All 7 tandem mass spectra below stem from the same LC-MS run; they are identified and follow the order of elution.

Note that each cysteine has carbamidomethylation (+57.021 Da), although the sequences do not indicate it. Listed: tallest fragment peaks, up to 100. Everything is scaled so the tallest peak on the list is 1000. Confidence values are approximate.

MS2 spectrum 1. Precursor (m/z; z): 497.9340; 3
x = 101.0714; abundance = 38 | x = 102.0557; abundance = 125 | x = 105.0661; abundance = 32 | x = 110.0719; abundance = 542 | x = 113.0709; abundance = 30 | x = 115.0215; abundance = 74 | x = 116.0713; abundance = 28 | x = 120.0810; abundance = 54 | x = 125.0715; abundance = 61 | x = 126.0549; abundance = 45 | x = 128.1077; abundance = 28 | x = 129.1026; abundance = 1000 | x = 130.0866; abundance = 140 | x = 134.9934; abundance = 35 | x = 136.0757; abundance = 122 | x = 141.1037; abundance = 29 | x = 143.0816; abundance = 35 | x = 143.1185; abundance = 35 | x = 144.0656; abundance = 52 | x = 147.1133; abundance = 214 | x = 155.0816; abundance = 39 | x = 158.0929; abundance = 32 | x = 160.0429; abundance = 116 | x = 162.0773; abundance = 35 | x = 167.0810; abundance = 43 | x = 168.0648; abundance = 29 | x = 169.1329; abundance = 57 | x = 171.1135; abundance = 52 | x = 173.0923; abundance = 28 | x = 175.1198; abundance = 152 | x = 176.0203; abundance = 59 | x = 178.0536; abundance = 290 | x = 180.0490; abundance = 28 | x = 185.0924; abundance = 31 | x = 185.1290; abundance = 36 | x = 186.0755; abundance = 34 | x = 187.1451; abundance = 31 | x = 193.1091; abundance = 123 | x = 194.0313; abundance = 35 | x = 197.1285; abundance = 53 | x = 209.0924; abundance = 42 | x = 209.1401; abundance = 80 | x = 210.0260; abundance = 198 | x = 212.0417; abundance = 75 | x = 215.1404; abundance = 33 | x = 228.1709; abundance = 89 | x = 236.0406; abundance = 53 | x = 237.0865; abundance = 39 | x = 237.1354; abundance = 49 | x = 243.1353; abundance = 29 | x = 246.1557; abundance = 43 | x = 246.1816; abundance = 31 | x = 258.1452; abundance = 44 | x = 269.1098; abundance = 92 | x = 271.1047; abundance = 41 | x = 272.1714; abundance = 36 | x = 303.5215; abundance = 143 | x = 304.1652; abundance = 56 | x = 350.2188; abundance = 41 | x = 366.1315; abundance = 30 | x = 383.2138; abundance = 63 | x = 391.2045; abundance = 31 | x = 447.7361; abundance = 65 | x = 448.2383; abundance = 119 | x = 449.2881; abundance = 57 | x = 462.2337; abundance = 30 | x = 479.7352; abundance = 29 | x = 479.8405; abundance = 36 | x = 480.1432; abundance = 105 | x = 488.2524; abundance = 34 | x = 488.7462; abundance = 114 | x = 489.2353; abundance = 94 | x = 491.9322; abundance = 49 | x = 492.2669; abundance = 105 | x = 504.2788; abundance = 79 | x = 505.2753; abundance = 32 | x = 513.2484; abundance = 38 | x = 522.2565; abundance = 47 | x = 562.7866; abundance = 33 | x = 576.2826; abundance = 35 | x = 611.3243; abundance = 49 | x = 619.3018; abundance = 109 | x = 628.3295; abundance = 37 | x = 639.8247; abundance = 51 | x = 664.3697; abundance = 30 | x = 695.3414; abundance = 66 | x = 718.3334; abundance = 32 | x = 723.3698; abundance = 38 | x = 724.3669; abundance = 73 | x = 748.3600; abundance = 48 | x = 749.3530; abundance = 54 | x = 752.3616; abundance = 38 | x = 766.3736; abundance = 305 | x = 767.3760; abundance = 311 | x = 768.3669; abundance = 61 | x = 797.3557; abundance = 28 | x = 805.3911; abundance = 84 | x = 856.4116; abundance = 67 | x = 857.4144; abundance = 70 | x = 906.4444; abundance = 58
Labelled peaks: [(101.0714, "Q immonium"), (110.0719, "H immonium"), (120.0810, "F immonium"), (158.0929, "y1-NH3"), (175.1198, "y1"), (209.1401, "a2"), (237.1354, "b2"), (272.1714, "y2"), (350.2188, "b3"), (449.2881, "b4"), (491.9322, "precursor-H2O^3+"), (513.2484, "y9-H2O^2+"), (522.2565, "y9^2+"), (562.7866, "y10-H2O^2+"), (628.3295, "y11^2+"), (805.3911, "y7"), (906.4444, "y8")]
Best hit: HVIVHTGQNFSPR
Reliability: 0.99
PTMs: none
Monoisotopic mass: 1490.7742 Da
Precursor mass error: +4.0 ppm
Residues whose order the peaks leave open: H1-V2, G7-S11

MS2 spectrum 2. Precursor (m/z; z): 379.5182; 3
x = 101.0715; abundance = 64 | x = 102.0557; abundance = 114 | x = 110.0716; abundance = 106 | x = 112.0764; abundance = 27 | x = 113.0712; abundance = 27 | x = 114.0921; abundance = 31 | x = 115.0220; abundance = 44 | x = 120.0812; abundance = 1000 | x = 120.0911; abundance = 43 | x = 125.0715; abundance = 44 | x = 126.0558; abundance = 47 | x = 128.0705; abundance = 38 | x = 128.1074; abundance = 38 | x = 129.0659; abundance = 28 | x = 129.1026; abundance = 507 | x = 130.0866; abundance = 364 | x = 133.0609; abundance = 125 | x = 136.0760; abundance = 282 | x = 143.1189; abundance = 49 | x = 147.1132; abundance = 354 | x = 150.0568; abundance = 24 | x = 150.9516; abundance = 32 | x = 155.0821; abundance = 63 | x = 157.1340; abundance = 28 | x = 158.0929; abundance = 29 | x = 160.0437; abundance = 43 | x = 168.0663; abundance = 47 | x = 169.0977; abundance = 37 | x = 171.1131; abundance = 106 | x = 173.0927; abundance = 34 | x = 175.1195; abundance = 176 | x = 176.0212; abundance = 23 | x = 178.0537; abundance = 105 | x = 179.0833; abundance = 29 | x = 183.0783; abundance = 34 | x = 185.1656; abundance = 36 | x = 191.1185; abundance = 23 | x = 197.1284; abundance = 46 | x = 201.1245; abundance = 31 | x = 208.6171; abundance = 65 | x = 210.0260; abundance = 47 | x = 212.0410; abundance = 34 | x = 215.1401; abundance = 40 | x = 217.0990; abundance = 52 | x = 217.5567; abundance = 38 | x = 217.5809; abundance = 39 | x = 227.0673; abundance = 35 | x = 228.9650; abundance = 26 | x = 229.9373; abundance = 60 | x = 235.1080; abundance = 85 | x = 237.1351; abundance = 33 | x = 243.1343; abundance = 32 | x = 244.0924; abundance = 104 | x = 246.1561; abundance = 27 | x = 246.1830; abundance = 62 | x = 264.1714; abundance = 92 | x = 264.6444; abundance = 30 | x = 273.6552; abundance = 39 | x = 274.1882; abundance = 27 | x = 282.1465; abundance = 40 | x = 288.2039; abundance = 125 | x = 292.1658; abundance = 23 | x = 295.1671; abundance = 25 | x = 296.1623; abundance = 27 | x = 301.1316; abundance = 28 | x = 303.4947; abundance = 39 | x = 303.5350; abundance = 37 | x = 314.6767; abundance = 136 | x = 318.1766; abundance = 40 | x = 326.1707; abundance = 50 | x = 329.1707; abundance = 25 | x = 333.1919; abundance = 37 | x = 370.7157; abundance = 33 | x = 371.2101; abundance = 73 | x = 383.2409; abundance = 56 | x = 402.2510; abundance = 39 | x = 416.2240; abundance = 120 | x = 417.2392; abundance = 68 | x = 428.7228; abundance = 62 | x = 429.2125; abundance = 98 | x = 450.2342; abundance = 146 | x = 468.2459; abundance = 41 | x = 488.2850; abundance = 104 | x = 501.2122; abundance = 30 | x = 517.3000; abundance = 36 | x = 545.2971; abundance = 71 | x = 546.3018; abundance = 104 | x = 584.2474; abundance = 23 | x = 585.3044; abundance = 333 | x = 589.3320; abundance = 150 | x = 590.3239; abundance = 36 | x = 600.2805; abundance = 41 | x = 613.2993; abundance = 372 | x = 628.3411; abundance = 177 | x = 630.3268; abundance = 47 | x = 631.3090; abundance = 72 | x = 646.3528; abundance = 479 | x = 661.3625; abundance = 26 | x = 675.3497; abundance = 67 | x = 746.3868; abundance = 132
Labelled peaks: [(101.0715, "Q immonium"), (102.0557, "E immonium"), (110.0716, "H immonium"), (120.0812, "F immonium"), (129.1026, "y1-H2O"), (130.0866, "y1-NH3"), (136.0760, "Y immonium"), (147.1132, "y1"), (235.1080, "a2"), (246.1830, "y2"), (273.6552, "y4^2+"), (329.1707, "y5-H2O^2+"), (383.2409, "y3"), (428.7228, "y7-H2O^2+"), (429.2125, "y7-NH3^2+"), (501.2122, "internal-AEYH"), (546.3018, "y4"), (675.3497, "y5"), (746.3868, "y6")]
Best hit: FDQAEYHVK
Reliability: 0.99
PTMs: none
Monoisotopic mass: 1135.5298 Da
Precursor mass error: +2.6 ppm
Residues whose order the peaks leave open: F1-Q3

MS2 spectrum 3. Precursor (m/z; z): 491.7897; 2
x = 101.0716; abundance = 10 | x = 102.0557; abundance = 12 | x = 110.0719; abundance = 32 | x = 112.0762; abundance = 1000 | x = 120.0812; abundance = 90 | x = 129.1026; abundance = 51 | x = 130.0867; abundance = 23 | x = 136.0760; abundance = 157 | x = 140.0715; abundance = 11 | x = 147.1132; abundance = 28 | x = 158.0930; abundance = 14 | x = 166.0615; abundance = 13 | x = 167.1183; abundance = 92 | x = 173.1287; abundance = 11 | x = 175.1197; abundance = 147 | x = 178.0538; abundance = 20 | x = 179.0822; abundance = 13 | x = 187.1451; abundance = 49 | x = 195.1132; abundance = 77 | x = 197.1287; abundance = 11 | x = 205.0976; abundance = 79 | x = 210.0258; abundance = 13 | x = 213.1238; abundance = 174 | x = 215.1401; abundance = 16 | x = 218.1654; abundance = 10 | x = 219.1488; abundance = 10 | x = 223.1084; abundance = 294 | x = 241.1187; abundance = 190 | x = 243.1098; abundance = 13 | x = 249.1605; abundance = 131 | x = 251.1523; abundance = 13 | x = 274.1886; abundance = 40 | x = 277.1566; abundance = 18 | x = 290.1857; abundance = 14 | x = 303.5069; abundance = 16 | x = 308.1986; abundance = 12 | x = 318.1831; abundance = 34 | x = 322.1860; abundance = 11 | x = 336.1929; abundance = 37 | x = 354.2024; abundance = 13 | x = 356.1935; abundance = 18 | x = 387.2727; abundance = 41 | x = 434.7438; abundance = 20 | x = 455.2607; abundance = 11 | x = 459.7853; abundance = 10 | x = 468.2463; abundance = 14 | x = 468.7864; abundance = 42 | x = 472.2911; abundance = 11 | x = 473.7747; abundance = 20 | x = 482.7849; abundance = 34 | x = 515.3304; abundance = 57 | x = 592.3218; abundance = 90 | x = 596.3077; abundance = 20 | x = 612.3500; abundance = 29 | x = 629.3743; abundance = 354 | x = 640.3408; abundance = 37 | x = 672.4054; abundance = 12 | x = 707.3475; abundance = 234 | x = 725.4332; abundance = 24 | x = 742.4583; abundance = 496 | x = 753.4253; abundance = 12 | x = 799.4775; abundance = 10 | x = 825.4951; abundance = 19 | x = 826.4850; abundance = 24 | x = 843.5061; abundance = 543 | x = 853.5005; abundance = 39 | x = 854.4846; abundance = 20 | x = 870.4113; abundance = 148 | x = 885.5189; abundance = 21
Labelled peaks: [(101.0716, "Q immonium"), (112.0762, "a1"), (140.0715, "b1"), (158.0930, "y1-NH3"), (175.1197, "y1"), (187.1451, "internal-TI-CO"), (197.1287, "internal-TI-H2O"), (213.1238, "a2"), (215.1401, "internal-TI"), (223.1084, "b2-H2O"), (241.1187, "b2"), (243.1098, "internal-NQ"), (274.1886, "y2"), (336.1929, "b3-H2O"), (354.2024, "b3"), (356.1935, "internal-INQ"), (387.2727, "y3"), (455.2607, "internal-NQLV"), (468.2463, "b4"), (482.7849, "precursor-H2O^2+"), (515.3304, "y4"), (596.3077, "b5"), (612.3500, "y5-NH3"), (629.3743, "y5"), (725.4332, "y6-NH3"), (742.4583, "y6"), (825.4951, "y7-H2O"), (826.4850, "y7-NH3"), (843.5061, "y7")]
Best hit: (+42.01)-PTINQLVR
Reliability: 0.99
PTMs: acetylation on the N-terminus
Monoisotopic mass: 981.5607 Da
Precursor mass error: +4.2 ppm
Residues whose order the peaks leave open: none

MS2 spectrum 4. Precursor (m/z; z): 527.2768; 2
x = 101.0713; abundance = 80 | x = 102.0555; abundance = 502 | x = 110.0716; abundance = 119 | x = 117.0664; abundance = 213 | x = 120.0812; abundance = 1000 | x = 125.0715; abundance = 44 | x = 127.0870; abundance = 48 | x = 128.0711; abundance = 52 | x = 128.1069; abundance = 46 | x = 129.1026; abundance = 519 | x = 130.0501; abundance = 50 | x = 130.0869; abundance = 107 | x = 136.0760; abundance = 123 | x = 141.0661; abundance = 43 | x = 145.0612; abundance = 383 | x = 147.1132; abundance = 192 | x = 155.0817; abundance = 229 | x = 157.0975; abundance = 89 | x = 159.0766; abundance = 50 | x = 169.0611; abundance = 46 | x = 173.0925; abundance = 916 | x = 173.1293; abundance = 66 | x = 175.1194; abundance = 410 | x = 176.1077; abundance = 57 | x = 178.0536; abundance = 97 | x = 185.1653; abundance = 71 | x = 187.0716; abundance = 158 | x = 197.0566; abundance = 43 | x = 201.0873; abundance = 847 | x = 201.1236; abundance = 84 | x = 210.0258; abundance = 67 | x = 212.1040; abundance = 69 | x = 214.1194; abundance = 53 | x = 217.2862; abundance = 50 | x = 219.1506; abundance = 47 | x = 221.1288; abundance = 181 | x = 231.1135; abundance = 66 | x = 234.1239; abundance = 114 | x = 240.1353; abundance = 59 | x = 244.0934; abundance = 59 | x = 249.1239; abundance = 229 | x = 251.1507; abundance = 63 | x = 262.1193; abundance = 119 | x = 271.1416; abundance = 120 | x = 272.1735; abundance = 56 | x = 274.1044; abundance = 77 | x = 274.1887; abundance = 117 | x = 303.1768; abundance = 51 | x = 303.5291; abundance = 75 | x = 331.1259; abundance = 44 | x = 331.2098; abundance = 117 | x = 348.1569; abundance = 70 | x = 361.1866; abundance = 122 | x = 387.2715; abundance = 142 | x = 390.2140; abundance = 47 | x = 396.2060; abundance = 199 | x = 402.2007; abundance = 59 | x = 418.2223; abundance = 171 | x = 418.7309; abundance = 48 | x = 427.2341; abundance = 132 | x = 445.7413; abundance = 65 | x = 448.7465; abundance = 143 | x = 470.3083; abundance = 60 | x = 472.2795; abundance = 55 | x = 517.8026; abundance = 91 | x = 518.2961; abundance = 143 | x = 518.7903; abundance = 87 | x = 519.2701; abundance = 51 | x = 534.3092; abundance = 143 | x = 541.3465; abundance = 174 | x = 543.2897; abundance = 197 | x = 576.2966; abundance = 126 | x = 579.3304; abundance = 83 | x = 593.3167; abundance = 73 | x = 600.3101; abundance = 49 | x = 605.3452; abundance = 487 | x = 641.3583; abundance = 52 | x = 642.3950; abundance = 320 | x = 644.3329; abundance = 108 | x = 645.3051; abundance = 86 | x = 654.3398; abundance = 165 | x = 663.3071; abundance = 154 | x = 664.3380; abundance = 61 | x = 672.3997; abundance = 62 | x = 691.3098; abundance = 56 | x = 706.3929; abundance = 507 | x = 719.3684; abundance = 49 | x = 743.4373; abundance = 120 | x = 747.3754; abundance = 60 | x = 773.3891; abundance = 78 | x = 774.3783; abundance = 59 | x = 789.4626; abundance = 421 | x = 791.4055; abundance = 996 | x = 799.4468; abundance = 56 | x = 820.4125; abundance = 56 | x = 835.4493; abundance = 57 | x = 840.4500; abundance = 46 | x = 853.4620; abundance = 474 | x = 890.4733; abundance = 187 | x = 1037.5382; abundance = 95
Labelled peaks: [(102.0555, "E immonium"), (120.0812, "F immonium"), (173.0925, "a2"), (175.1194, "y1"), (201.0873, "b2"), (274.1887, "y2"), (303.1768, "y5^2+"), (348.1569, "b3"), (387.2715, "y3"), (427.2341, "y7^2+"), (470.3083, "y4-CH4SO"), (534.3092, "y4"), (541.3465, "y5-CH4SO"), (605.3452, "y5"), (642.3950, "y6-CH4SO"), (706.3929, "y6"), (789.4626, "y7-CH4SO"), (835.4493, "y7-H2O"), (853.4620, "y7")]
Best hit: AEFTAM(+15.99)LVR
Reliability: 0.99
PTMs: oxidation on M6
Monoisotopic mass: 1052.5325 Da
Precursor mass error: +6.2 ppm
Residues whose order the peaks leave open: A1-E2

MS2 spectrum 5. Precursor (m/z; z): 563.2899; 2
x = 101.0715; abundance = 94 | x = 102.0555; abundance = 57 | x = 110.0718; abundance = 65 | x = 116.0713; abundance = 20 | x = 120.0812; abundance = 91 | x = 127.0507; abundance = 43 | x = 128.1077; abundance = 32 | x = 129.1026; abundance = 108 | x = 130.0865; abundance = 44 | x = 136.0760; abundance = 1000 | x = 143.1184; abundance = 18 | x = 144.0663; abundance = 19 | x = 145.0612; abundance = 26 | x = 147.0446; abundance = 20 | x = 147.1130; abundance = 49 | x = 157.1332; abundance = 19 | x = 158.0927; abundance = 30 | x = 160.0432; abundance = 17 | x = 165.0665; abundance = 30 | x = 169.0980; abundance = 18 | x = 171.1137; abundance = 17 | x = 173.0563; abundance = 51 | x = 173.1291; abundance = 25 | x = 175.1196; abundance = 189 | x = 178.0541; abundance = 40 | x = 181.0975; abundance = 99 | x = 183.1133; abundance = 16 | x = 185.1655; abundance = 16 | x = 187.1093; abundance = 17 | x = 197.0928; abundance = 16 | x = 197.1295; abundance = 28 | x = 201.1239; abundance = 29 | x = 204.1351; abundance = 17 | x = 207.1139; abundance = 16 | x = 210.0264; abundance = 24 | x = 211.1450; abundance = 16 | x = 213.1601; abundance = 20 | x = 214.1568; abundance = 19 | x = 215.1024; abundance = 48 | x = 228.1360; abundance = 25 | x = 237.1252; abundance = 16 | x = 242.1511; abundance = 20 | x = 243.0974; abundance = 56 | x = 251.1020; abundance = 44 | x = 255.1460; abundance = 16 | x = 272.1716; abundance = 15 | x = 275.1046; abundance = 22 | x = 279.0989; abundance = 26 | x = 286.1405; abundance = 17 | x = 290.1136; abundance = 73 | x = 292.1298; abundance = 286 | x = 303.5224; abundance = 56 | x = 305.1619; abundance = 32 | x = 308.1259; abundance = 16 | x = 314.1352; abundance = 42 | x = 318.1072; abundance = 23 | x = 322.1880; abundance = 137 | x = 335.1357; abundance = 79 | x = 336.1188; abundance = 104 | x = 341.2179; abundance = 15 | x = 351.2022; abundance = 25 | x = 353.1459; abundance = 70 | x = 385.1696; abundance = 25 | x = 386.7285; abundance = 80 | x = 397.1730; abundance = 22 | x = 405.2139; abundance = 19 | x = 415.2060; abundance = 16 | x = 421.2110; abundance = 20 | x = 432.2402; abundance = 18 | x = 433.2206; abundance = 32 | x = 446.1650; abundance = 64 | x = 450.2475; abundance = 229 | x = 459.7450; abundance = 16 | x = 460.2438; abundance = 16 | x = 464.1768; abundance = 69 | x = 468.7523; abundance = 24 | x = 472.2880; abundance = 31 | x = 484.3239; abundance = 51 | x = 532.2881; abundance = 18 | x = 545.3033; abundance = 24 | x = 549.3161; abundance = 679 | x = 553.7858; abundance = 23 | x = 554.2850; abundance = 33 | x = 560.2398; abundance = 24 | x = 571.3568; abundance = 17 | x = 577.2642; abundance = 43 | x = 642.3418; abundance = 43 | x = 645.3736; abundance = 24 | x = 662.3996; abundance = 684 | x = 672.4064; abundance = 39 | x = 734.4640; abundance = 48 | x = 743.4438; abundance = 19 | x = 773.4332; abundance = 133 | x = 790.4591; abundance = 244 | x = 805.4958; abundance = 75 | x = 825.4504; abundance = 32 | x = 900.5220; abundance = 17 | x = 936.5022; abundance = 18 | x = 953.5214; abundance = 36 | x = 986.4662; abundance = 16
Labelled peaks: [(101.0715, "Q immonium"), (120.0812, "F immonium"), (136.0760, "Y immonium"), (145.0612, "a2"), (158.0927, "y1-NH3"), (173.0563, "b2"), (175.1196, "y1"), (185.1655, "internal-IV-CO"), (213.1601, "internal-IV"), (214.1568, "internal-QI-CO"), (228.1360, "internal-VQ"), (242.1511, "internal-QI"), (251.1020, "internal-DY-CO"), (279.0989, "internal-DY"), (292.1298, "internal-YQ"), (305.1619, "y2-NH3"), (308.1259, "a3"), (318.1072, "b3-H2O"), (322.1880, "y2"), (336.1188, "b3"), (341.2179, "internal-QIV"), (405.2139, "internal-YQI"), (433.2206, "y3-NH3"), (446.1650, "b4-H2O"), (450.2475, "y3"), (464.1768, "b4"), (468.7523, "y7-NH3^2+"), (532.2881, "y4-NH3"), (549.3161, "y4"), (554.2850, "precursor-H2O^2+"), (560.2398, "b5-NH3"), (577.2642, "b5"), (645.3736, "y5-NH3"), (662.3996, "y5"), (773.4332, "y6-NH3"), (790.4591, "y6"), (936.5022, "y7-NH3"), (953.5214, "y7")]
Best hit: GDYQIVQFR
Reliability: 0.99
PTMs: none
Monoisotopic mass: 1124.5615 Da
Precursor mass error: +3.4 ppm
Residues whose order the peaks leave open: G1-D2

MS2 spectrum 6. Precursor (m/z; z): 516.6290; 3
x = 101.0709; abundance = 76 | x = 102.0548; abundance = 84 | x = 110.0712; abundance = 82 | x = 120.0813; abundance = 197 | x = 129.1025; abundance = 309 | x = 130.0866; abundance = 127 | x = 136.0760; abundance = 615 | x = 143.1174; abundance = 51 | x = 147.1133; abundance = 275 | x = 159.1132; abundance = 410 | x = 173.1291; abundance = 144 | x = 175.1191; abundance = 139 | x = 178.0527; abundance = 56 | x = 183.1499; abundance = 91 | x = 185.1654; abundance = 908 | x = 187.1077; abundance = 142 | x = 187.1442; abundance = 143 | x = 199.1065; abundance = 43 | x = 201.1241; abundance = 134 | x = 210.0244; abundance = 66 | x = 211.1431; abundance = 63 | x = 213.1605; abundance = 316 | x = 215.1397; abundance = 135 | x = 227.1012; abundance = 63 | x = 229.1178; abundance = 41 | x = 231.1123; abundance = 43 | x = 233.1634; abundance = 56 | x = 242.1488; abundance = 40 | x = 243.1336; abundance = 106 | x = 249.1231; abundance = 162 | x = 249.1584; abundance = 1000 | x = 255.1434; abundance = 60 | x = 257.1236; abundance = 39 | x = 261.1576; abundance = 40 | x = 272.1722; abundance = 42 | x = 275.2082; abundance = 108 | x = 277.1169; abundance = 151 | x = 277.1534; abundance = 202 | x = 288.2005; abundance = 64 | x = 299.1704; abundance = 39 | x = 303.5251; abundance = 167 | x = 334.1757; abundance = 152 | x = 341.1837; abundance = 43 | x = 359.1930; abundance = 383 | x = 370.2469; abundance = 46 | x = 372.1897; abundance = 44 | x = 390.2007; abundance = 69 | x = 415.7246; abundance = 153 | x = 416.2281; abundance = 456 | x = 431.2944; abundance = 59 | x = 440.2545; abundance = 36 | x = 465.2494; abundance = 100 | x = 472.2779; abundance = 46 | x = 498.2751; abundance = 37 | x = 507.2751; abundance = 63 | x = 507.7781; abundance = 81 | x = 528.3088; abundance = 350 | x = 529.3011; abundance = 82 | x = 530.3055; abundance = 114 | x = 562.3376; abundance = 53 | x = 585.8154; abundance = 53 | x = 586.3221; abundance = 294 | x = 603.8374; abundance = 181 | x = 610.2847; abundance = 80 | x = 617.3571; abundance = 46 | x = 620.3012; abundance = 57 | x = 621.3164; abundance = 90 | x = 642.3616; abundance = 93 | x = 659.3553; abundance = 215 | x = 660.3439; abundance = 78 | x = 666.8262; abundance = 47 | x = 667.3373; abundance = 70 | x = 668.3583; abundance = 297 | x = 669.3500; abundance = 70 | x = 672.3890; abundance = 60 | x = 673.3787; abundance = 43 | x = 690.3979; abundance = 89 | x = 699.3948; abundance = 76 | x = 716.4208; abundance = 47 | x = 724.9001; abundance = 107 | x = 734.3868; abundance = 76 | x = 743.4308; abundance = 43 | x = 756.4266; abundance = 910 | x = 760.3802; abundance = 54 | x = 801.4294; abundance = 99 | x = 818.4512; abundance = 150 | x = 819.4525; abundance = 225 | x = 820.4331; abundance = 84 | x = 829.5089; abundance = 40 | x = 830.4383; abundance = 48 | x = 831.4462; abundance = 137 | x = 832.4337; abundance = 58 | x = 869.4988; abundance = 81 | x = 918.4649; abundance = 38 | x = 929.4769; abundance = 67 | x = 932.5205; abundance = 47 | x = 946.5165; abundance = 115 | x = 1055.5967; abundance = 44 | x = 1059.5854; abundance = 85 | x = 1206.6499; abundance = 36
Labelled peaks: [(101.0709, "Q immonium"), (102.0548, "E immonium"), (120.0813, "F immonium"), (129.1025, "y1-H2O"), (130.0866, "y1-NH3"), (147.1133, "y1"), (185.1654, "a2"), (213.1605, "b2"), (275.2082, "y2"), (372.1897, "internal-IEF-H2O"), (390.2007, "internal-IEF"), (431.2944, "y4"), (465.2494, "y8-NH3^2+"), (530.3055, "y9^2+"), (562.3376, "y5"), (603.8374, "y10^2+"), (659.3553, "y11-H2O^2+"), (668.3583, "y11^2+"), (673.3787, "y6-NH3"), (690.3979, "y6"), (724.9001, "y12^2+"), (801.4294, "y7-NH3"), (818.4512, "y7"), (929.4769, "y8-NH3"), (946.5165, "y8"), (1059.5854, "y9"), (1206.6499, "y10")]
Best hit: VIEFLQQQMGVKK
Reliability: 0.99
PTMs: none
Monoisotopic mass: 1546.8541 Da
Precursor mass error: +7.1 ppm
Residues whose order the peaks leave open: G10-V11

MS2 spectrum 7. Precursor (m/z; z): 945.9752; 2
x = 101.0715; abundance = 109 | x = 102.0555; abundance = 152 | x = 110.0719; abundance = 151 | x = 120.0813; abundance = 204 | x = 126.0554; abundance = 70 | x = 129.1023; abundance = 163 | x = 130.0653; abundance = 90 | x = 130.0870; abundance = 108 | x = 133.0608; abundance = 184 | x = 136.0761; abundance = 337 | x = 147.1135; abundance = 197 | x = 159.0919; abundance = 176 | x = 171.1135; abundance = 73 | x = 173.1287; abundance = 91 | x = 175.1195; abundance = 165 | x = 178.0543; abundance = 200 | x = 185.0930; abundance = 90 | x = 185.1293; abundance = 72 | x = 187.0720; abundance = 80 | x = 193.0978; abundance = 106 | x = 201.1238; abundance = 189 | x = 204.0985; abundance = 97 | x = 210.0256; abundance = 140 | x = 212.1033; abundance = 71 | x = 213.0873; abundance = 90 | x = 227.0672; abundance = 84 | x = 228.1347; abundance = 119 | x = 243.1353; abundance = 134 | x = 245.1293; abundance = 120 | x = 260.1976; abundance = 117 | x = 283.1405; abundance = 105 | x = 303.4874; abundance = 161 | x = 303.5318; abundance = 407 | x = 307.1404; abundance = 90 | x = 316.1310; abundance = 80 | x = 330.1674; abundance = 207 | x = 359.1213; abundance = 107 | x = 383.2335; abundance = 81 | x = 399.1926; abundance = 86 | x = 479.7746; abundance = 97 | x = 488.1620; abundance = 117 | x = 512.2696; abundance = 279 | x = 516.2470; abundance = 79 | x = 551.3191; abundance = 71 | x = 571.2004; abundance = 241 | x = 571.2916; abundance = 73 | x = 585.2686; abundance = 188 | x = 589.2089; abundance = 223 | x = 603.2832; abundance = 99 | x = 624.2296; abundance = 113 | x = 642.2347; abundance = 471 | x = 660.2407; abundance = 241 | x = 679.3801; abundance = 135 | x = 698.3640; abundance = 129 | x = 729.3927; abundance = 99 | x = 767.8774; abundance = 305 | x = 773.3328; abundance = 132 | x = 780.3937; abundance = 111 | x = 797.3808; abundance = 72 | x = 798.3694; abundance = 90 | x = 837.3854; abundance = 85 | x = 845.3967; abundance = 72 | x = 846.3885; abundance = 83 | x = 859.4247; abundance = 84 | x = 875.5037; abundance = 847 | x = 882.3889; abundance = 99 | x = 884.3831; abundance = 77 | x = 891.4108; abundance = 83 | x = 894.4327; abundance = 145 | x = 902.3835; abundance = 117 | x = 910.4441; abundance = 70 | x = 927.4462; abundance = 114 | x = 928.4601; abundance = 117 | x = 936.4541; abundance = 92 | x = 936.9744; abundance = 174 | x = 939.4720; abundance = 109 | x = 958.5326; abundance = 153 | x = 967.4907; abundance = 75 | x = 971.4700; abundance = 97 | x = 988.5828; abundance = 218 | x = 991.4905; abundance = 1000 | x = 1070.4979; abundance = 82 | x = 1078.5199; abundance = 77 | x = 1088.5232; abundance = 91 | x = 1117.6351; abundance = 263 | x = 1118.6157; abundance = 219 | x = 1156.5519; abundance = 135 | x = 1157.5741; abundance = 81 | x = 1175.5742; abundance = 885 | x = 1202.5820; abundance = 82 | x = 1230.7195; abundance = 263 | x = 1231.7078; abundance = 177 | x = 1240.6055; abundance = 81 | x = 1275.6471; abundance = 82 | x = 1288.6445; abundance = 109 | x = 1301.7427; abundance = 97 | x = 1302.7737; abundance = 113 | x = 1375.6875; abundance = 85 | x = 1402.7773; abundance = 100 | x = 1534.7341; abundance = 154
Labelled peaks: [(102.0555, "E immonium"), (120.0813, "F immonium"), (129.1023, "y1-H2O"), (130.0870, "y1-NH3"), (136.0761, "Y immonium"), (147.1135, "y1"), (159.0919, "W immonium"), (173.1287, "a2"), (201.1238, "b2"), (330.1674, "b3"), (516.2470, "b4"), (571.2916, "y4"), (585.2686, "b5-H2O"), (603.2832, "b5"), (698.3640, "b6-H2O"), (797.3808, "y6"), (837.3854, "y14-NH3^2+"), (894.4327, "y7"), (936.9744, "precursor-H2O^2+"), (991.4905, "y8"), (1078.5199, "y9"), (1157.5741, "y10-H2O"), (1175.5742, "y10"), (1288.6445, "y11"), (1375.6875, "y12")]
Best hit: SLEWSIPSPPPEYNFK
Reliability: 0.99
PTMs: none
Monoisotopic mass: 1889.9200 Da
Precursor mass error: +8.4 ppm
Residues whose order the peaks leave open: S1-L2, P11-E12, Y13-F15

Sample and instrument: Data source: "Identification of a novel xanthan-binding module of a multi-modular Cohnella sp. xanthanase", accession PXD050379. Sample: Cohnella sp. Culture supernatants in LDS buffer, short NuPAGE run, in-gel trypsin digestion; nanoLC C18 110 min gradient on Q Exactive HF-X, positive DDA HCD; MaxQuant LFQ. Sample conditions: strain: 56 VKM B-36720; genome: JAZDQE000000000; material: culture supernatant (secretome); extract: in-gel tryptic digest. Protease used: trypsin. Fragmentation was done with HCD.